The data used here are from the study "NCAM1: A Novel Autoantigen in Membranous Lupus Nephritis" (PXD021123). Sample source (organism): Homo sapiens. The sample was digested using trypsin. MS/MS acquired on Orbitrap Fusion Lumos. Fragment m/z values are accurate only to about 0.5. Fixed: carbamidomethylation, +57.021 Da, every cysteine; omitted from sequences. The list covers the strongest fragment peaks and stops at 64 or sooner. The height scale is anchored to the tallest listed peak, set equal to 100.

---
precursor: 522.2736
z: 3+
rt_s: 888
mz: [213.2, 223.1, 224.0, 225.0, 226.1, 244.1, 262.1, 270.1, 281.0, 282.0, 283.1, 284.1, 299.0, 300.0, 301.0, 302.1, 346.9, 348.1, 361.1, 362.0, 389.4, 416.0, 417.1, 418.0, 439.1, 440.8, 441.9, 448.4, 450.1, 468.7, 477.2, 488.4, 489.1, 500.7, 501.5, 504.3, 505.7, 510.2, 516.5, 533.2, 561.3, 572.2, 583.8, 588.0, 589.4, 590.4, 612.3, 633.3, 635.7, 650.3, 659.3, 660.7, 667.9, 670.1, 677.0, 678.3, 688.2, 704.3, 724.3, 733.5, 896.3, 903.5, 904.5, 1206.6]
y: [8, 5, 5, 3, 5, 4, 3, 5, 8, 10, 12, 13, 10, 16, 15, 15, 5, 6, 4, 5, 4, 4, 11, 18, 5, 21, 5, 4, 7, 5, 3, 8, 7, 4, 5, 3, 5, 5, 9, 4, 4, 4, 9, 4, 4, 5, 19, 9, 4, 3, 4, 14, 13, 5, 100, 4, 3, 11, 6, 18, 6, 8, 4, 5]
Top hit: VISSIEQK(me)TDTSDK
Posterior probability: 60%
Lower-ranked matches: VISSIEQKTD(me)TSDK, 25%; none of these, 15%
Ion assignments, assuming the first:
- 262.1: y2
- 468.7: y8++
- 533.2: y9++
- 633.3: y11++
- 677.0: y12++
- 733.5: y13++
- 213.2: b2
- 300.0: b3
- 500.7: b9++
- 244.1: y2-H2O
- 667.9: y12-H2O++
- 282.0: b3-H2O
- 283.1: y5++ or b3-NH3
- 516.5: parent-H2O+++